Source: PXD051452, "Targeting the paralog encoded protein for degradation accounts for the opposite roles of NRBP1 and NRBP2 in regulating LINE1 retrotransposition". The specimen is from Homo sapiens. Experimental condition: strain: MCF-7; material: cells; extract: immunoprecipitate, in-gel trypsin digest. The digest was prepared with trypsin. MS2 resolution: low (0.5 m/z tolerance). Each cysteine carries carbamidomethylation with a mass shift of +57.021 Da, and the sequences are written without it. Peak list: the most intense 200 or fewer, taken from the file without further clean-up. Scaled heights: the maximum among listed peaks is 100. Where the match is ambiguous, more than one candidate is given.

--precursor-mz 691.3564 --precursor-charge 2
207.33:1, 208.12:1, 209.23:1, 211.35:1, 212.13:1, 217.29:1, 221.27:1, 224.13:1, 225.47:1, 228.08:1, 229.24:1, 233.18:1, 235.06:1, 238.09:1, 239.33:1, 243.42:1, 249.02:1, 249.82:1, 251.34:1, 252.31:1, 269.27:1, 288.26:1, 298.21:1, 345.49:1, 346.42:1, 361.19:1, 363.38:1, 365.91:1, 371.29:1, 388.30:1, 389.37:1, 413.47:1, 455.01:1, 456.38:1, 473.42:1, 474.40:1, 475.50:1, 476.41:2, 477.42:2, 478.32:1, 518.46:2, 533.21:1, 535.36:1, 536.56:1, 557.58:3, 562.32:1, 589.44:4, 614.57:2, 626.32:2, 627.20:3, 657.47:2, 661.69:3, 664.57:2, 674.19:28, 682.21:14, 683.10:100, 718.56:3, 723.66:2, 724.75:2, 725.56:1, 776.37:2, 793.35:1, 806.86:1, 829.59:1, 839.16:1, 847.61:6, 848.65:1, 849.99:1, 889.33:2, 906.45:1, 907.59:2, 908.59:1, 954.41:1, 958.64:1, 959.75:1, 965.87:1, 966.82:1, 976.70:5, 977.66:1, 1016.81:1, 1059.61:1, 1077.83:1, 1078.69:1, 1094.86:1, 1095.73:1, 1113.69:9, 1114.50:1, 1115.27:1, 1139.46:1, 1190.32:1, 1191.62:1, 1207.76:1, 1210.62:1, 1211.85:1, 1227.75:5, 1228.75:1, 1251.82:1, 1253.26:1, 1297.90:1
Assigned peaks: 476.41: y4; 589.44: y5; 718.56: y6; 847.61: y7; 1113.69: y9; 557.58: y9^2+; 1227.75: y10; 614.57: y10^2+; 776.37: b6-NH3; 682.21: parent-H2O^2+; 848.65: y7 iso1; 1114.50: y9 iso1; 1228.75: y10 iso1
Assignment: [Delta:H(2)C(2)]-KNHEEEISTLR
Probability: 0.90
Calculated mass: 1380.6997 Da; Precursor error: -1.1 ppm; Intensity explained: 21%; Bond coverage: 6 of 10; Source protein: Keratin, type I cytoskeletal 19 (KRT19, P08727); Protein positions: 216-226; Taxon: Homo sapiens; Observed mass: 1380.698 Da